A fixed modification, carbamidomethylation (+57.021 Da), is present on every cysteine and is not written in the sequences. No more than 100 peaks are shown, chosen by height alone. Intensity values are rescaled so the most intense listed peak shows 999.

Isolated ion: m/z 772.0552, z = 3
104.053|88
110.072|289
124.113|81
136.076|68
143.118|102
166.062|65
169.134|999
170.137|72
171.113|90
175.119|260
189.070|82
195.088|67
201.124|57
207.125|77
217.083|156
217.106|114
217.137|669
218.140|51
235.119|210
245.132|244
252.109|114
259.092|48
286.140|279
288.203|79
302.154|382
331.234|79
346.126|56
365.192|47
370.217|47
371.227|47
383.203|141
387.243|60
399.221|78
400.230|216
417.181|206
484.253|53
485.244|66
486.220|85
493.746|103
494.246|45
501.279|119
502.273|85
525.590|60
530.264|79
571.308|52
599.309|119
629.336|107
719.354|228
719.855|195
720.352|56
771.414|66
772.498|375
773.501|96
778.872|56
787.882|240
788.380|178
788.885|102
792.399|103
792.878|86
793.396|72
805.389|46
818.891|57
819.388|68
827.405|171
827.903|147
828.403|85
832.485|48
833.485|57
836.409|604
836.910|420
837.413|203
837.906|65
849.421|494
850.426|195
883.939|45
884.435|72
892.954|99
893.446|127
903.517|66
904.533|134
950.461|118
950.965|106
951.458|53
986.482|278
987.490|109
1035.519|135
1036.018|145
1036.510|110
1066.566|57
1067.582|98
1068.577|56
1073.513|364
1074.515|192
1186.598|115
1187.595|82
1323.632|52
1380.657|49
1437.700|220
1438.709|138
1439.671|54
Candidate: LMGLDLPHGGHLSHGYQTPQR
Chance of being right: 0.99
Mods: none; Formula: C101H156N32O29S; Calculated monoisotopic mass: 2313.1437 Da; Error: +0.0 ppm; Matched intensity: 73%; Cleavages seen: 16 of 20; Protein: Serine hydroxymethyltransferase, cytosolic (for, P34898); Position in protein: 130-150; Taxon: Neurospora crassa; Order not fixed by the main ion series: L1-M2, G9-H11, P19-Q20
Marked peaks: 217.137 [a2], 836.409 [y15^2+], 849.421 [y7], 836.910 [y15^2+ 13C], 302.154 [b3], 1073.513 [y9], 110.072 [Imm-H], 286.140 [GLD internal], 986.482 [y8], 175.119 [y1], 245.132 [b2], 787.882 [y14^2+], 719.354 [y13^2+], 1437.700 [y13], 400.230 [y3], 235.119 [PH internal], 417.181 [MGLD internal], 837.413 [y15^2+ 13C2], 719.855 [y13^2+ 13C], 850.426 [y7 13C], 1074.515 [y9 13C], 788.380 [y14^2+ 13C], 827.405 [y15-18^2+], 827.903 [y15-18^2+ 13C], 1036.018 [y19^2+ 13C], 383.203 [y3-17], 1438.709 [y13 13C], 1035.519 [y19^2+], 501.279 [y4], 599.309 [PHGGHL internal], 950.461 [y17^2+], 1186.598 [y10], 252.109 [HGG internal], 987.490 [y8 13C], 629.336 [y5], 950.965 [y17^2+ 13C], 792.399 [y6], 493.746 [y8^2+], 788.885 [y14^2+ 13C2], 143.118 [GL-28 internal], 892.954 [y16^2+], 171.113 [GL internal], 104.053 [Imm-M], 828.403 [y15-18^2+ 13C2], 486.220 [PHGGH internal], 502.273 [a5], 189.070 [MG internal], 1187.595 [y10 13C], 530.264 [b5], 399.221 [GLDL internal], 207.125 [PH-28 internal], 793.396 [y6 13C], 884.435 [y16-17^2+], 136.076 [Imm-Y], 195.088 [HG internal], 201.124 [LS internal], 778.872 [y14-18^2+], 720.352 [y13^2+ 13C2], 484.253 [y4-17], 218.140 [a2 13C], 365.192 [GGHL internal], 883.939 [y16-18^2+], 494.246 [y8^2+ 13C]

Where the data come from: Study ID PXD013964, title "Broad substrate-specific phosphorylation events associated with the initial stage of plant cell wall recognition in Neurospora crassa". Sampled organism(s): Neurospora crassa. Recorded for this sample: strain: FGSC 2489; genotype: wild type; medium: Vogel's salts, pre-grown on 2% sucrose; treatment: D-galacturonic acid + L-rhamnose; dose: 1 mM each; time: 2 minute. Protease for the digest: trypsin. Instrument | Q Exactive.